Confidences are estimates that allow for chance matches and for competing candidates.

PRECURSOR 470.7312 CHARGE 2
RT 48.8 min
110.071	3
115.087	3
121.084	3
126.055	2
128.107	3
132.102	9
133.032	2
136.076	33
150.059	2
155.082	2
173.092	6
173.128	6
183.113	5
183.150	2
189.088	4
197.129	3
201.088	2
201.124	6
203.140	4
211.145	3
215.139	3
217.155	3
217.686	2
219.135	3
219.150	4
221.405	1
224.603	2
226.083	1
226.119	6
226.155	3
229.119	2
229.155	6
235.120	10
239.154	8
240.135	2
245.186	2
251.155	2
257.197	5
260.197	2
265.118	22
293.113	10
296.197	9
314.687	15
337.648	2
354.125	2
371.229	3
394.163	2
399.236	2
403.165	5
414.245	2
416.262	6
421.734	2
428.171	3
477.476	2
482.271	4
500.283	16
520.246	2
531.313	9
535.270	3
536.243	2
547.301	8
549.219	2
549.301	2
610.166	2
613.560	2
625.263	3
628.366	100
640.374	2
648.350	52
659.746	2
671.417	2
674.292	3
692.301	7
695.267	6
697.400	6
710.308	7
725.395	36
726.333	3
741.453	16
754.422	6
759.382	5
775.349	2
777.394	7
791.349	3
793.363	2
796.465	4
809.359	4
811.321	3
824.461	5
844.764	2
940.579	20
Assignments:
132.10	y1
203.14	y2
416.26	y4
547.30	y5
648.35	y6
777.39	y7
293.11	b2
394.16	b3
809.36	b7
399.24	y4-NH3
759.38	y7-H2O
791.35	b7-H2O
265.12	a2
136.08	imm(Y)
Possible peptides:
  YETMGRAL | likely
  YETMRQI | unlikely

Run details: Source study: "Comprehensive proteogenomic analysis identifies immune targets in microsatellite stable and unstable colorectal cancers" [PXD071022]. The sample was sourced from Homo sapiens. Conditions of this sample: material: primary tumor tissue (large intestine); clinical group: colorectal adenocarcinoma; extract: HLA class I peptides (W6/32 immunoprecipitation). Protease digestion: not performed. The experiment used Orbitrap Ascend as its mass spectrometer.